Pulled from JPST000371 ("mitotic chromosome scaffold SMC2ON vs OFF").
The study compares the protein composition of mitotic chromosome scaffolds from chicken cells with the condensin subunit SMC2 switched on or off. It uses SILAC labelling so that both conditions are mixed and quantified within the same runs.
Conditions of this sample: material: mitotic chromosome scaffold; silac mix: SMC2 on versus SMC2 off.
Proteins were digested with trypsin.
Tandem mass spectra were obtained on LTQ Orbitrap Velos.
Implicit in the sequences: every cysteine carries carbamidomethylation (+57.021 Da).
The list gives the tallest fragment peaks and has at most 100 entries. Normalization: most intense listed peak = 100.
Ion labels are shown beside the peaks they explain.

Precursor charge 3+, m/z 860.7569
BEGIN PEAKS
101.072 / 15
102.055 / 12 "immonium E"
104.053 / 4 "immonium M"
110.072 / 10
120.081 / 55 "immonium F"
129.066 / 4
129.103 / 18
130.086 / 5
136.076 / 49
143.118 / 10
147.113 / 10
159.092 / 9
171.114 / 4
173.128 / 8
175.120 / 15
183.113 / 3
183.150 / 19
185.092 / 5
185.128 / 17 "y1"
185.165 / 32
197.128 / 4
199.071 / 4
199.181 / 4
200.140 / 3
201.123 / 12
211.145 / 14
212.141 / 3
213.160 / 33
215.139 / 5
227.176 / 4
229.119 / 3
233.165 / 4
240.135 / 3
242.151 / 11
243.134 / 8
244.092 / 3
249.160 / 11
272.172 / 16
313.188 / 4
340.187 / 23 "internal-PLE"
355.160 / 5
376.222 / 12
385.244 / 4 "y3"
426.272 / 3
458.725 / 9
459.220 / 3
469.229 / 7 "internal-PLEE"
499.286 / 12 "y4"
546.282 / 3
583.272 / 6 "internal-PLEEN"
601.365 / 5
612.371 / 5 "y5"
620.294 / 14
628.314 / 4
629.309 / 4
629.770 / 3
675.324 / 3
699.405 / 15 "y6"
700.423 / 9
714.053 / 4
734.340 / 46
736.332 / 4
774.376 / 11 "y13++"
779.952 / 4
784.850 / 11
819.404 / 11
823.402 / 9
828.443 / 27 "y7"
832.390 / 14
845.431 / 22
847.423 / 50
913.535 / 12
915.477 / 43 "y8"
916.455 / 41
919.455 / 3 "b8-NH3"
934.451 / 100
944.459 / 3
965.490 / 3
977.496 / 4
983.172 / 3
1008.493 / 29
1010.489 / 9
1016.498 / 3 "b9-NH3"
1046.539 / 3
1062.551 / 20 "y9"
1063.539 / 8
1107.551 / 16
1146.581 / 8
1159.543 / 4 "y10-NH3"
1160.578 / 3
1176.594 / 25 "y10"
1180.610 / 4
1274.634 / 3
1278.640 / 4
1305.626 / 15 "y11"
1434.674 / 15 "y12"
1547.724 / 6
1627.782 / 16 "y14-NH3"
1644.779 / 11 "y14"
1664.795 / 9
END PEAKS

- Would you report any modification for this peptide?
  Yes, record a heavy SILAC label on R22.

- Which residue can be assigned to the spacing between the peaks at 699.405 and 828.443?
  Here the gap is 129.038, a match for glutamate (E) with its residue mass of 129.043.

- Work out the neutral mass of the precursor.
  2579.249 Da, from (m/z − 1.00728) × 3.

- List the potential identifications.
  MLMFVNISPLEENFSESLNSLR(+10)
ID confidence: almost certain

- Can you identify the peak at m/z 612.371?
  The peak at m/z 612.371 is assigned to y5, which represents the last 5 residues (LNSLR), charge 1+.

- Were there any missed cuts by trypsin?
  There are none.

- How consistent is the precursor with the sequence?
  From the calculated m/z, 860.7619, an error of -5.8 ppm follows.